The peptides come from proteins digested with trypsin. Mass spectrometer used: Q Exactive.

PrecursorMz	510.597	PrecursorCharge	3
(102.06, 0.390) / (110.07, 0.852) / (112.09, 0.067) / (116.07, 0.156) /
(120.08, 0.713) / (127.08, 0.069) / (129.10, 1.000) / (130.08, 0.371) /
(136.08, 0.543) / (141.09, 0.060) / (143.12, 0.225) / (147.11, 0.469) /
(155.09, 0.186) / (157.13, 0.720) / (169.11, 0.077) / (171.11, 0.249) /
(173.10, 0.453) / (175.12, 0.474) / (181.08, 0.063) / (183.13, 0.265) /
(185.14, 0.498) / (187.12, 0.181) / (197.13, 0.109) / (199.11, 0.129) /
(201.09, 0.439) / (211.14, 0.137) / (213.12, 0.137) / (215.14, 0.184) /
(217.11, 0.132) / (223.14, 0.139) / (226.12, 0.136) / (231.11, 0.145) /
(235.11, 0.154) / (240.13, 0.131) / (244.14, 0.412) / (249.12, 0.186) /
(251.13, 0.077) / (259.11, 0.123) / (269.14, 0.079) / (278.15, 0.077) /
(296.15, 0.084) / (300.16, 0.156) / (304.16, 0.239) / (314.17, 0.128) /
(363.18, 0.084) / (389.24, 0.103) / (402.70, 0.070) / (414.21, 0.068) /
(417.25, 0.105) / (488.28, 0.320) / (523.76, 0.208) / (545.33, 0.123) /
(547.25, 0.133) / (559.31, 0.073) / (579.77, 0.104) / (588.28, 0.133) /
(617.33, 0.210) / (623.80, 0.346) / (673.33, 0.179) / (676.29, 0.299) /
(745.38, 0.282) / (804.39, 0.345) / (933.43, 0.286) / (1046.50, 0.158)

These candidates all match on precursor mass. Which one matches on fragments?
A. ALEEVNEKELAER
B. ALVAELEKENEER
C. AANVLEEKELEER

ALVAELEKENEER, listed as B. Matched fragment ions of the b and y series: 6 for A, 12 for B and 2 for C.

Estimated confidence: secure
Peaks accounted for: 102.06 (E immonium), 112.09 (R-NH3 immonium), 157.13 (a2), 175.12 (y1), 304.16 (y2), 402.70 (y6++), 523.76 (y8++), 547.25 (y4), 579.77 (y9-NH3++), 588.28 (y9++), 623.80 (y10++), 673.33 (y11++), 676.29 (y5), 804.39 (y6), 933.43 (y7), 1046.50 (y8)